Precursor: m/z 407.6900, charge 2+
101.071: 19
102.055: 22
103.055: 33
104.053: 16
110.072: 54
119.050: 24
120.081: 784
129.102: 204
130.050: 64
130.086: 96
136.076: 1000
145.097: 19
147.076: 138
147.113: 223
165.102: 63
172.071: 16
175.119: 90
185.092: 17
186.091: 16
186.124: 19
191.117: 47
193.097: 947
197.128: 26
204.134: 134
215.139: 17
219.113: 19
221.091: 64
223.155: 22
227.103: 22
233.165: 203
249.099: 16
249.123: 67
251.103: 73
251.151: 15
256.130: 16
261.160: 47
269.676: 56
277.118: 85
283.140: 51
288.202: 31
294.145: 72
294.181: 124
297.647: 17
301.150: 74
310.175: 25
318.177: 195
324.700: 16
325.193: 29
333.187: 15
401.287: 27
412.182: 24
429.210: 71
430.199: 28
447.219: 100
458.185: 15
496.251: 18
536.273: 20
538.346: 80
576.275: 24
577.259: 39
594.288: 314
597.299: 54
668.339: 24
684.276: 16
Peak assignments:
y1 147.113
y2 204.134
y3 318.177
y4 447.219
y5 594.288
y5^2 297.647
b2 221.091
y1-18 129.102
y1-17 130.086
y2-18 186.124
y3-17 301.150
y4-18 429.210
y5-18 576.275
y5-17 577.259
a2 193.097
int(NG) 172.071
int(FE-28) 249.123
int(FE) 277.118
imm E 102.055
imm F 120.081
imm Y 136.076
Proposed sequence: GYFENGK (98%)
Mass error: -0.3 ppm
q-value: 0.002
Order not shown by the fragments: G1-Y2

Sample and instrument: Digestion was done with trypsin. Spectra were recorded on Q Exactive HF using HCD fragmentation.